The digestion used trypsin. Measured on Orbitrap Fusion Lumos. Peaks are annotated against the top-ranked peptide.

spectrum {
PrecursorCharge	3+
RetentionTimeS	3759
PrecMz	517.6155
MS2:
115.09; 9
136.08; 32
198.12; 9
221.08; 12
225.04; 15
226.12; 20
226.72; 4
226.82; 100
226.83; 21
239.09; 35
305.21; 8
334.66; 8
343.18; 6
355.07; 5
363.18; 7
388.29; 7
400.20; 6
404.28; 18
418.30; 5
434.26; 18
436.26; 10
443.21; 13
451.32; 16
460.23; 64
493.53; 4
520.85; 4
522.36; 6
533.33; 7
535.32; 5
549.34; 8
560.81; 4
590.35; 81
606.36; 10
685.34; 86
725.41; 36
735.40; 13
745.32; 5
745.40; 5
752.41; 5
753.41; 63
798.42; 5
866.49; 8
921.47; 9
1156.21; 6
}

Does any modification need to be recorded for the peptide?
Yep: a TMTpro tag on the N-terminus.

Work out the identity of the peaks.
* 685.34 = y6+
* 590.35 = b3+
* 460.23 = y4+
* 753.41 = b4+
* 725.41 = a4+
* 136.08 = imm(Y)
* 226.12 = int PQ
* 434.26 = b1+
* 735.40 = b4-H2O+
* 443.21 = y4-NH3+
* 436.26 = int LPQP
* 198.12 = int PQ-CO
* 334.66 = y6-NH3++
* 866.49 = b5+
* 305.21 = intact tag
* 533.33 = b2+
* 363.18 = y3+
* 343.18 = y6++
* 798.42 = y7+

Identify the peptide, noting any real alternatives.
(tmtpro)-EVGYLPQPMGR
Probability: 0.99
Other contenders: none in contention

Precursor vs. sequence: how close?
theoretical_mz=517.6155; error=0.0 ppm.

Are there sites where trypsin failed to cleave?
None.

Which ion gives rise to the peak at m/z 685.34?
Peak m/z 685.34 -> y6+: the last 6 residues (PQPMGR), charge 1+.